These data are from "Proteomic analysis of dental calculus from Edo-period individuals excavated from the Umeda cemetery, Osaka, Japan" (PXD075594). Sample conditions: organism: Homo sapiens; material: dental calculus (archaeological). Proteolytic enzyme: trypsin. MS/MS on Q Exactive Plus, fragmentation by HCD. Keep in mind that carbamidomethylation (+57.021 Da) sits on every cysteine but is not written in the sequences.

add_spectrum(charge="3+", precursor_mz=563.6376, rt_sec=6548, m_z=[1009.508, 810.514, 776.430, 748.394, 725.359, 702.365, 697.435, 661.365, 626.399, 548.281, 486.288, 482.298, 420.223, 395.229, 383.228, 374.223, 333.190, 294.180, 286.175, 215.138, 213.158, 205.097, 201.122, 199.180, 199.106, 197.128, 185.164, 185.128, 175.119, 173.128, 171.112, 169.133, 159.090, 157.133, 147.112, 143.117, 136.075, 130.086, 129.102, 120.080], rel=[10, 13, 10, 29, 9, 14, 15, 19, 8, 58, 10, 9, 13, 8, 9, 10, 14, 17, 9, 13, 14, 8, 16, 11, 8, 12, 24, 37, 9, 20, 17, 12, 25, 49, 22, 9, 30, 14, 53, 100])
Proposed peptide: ALTPPVTGGFSLGASWK
Conf.: 99%
Alternatives: -
Modifications: none
Theoretical neutral mass: 1687.8934 Da
Error: -1.4 ppm
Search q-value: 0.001
Observed mass: 1687.891 Da
Residues whose order the peaks leave open: A1-L2, P5-T7, G8-F10, G13-A14
Assigned peaks: 120.080 (imm(F)); 129.102 (y1-H2O); 130.086 (y1-NH3); 143.117 (internal LG-CO); 147.112 (y1); 157.133 (a2); 159.090 (imm(W)); 169.133 (internal PV-CO); 171.112 (internal LG); 173.128 (internal VT-CO); 185.128 (b2); 197.128 (internal PV); 199.106 (internal TP); 201.122 (internal VT); 205.097 (internal GF); 215.138 (internal LT); 286.175 (b3); 294.180 (internal PPV); 333.190 (y2); 383.228 (b4); 395.229 (internal TPPV); 420.223 (y3); 548.281 (y5); 661.365 (y6); 702.365 (y14++); 748.394 (y7); 776.430 (b9-H2O); 1009.508 (y10)